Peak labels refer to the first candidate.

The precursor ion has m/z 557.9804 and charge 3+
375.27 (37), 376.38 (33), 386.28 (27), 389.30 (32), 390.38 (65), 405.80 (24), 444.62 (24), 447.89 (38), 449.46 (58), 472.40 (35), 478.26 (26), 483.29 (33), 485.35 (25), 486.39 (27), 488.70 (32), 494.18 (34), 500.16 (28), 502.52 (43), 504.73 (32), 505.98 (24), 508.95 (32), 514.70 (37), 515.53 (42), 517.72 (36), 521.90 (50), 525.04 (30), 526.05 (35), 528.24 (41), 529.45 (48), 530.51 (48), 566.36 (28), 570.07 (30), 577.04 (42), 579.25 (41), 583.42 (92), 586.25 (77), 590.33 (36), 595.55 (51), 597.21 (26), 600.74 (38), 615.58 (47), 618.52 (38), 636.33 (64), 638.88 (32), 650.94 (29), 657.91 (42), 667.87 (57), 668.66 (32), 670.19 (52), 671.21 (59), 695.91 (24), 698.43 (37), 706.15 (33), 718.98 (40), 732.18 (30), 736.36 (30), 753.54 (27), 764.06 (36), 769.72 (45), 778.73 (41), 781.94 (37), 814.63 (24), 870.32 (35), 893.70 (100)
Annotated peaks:
y7+: 893.70
b5+: 583.42
b10++: 586.25
b7++: 390.38
b9++: 529.45
y5+: 615.58
y4+: 502.52
y6+: 778.73
y3+: 389.30
b5-NH3+: 566.36
Peptide candidates: {"VRTPEPVDYLIELK": 0.99}
Elemental formula: C77H126N18O23
Stretches of unproven order: V1-E5, P6-V7, E12-K14

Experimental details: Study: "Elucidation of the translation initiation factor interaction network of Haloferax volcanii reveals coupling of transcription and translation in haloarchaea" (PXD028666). Source organism: Haloferax volcanii. Experimental condition: material: cytoplasmic extract, nickel affinity eluate; extract: His6-tag co-affinity isolation, tryptic digest. Cleaved with trypsin. Fragmentation by CID; spectra measured on LTQ Orbitrap Velos. Fragment tolerance: 0.5 m/z.